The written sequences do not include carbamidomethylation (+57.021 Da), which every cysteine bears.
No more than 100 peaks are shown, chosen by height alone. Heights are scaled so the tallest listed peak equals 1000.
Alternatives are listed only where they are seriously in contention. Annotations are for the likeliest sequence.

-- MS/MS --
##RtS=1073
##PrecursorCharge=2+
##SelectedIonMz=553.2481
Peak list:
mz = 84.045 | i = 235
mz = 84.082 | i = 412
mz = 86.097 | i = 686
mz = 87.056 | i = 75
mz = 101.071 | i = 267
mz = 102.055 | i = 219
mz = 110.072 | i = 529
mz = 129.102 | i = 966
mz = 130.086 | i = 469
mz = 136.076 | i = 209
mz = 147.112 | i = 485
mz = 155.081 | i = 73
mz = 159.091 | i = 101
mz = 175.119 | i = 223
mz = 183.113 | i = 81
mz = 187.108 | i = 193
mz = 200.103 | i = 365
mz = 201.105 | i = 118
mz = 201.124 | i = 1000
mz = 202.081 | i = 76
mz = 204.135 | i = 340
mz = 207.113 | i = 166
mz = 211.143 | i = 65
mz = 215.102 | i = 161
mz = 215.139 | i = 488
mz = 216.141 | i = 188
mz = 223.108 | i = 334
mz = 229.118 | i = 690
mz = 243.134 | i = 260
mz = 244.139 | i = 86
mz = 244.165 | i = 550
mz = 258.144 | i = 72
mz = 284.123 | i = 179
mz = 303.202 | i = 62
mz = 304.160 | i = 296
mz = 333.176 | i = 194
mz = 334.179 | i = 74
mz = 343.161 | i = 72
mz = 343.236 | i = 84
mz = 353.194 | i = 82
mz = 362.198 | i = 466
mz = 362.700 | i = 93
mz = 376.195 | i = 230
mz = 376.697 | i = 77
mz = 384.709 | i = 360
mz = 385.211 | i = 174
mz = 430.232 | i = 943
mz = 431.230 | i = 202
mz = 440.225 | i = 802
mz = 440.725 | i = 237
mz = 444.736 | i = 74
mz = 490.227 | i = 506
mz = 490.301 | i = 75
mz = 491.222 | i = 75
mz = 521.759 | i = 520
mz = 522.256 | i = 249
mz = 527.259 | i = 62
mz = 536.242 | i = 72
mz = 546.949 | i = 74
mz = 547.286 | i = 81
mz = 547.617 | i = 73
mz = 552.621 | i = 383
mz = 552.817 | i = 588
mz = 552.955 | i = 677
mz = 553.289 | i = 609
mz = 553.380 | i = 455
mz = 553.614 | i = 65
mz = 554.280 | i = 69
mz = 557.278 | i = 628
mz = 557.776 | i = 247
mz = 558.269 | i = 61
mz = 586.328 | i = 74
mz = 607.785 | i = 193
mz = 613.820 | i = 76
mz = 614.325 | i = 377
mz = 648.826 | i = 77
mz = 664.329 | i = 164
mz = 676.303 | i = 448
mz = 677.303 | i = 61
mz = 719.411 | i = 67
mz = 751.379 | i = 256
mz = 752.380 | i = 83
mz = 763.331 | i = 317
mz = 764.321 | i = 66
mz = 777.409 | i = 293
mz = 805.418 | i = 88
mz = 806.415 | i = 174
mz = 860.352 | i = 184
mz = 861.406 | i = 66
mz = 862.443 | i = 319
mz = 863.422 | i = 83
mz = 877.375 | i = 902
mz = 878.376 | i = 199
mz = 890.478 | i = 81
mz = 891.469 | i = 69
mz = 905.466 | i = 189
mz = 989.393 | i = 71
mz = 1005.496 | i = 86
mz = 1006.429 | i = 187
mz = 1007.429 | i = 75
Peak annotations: [(201.124, "a2+"), (877.375, "y7+"), (229.118, "b2+"), (490.227, "y4+"), (676.303, "y5+"), (763.331, "y6+"), (304.160, "y2+"), (84.045, "imm(E-H2O)"), (175.119, "y1+"), (102.055, "imm(E)"), (878.376, "y7+ isotope"), (1006.429, "y8+"), (860.352, "y7-NH3+"), (159.091, "imm(W)"), (87.056, "imm(N)"), (1007.429, "y8+ isotope"), (343.161, "b3+"), (989.393, "y8-NH3+"), (677.303, "y5+ isotope")]
Proposed peptide: VENSWGEER (confidence 99%)
Mods: none | Chemical formula: C46H68N14O18 | Calculated monoisotopic mass: 1104.4836 Da | Error: -1.8 ppm | Share of listed intensity explained: 23% | Protein: Bleomycin hydrolase (PSYICH_LOCUS9097, A0A9P0CQS6) | Residues: 398-406 | Protein's organism: Psylliodes chrysocephalus | Precursor neutral mass: 1104.482 Da | Residues the ladder does not order: G6-E7

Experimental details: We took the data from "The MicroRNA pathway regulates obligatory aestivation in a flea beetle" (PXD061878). Biological source: Psylliodes chrysocephalus. Sample details: material: whole body, adult females (pool of 4). Proteolysis: trypsin. Recorded with HCD fragmentation (instrument: Q Exactive).